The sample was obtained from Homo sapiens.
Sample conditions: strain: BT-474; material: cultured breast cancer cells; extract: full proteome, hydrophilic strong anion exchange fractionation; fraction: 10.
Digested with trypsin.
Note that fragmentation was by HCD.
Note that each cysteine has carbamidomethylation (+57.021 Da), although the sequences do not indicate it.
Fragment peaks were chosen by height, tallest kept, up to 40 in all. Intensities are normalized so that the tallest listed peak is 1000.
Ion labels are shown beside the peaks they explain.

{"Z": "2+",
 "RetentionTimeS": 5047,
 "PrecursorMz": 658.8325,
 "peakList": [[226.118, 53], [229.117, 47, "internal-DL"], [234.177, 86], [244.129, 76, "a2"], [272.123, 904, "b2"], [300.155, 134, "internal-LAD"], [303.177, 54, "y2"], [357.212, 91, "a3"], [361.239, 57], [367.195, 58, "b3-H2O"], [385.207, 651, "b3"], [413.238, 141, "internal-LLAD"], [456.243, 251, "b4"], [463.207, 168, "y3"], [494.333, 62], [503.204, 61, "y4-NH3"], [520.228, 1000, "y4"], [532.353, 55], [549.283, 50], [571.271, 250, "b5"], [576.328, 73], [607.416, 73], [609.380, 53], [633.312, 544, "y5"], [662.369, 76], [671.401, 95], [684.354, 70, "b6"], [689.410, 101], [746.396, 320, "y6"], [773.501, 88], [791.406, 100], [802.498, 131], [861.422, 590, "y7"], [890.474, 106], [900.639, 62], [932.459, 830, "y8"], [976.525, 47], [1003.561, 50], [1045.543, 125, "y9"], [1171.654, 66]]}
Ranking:
1. [+43.0058]-DLLADLIGCQR [firm]
Mods: carbamylation on the N-terminus
Calculated mass: 1315.6554 Da
Bonds covered: 8 of 10
From protein: Serine/threonine-protein kinase PRP4 homolog (PRP4K, Q13523)
Location: 954-964
Species: Homo sapiens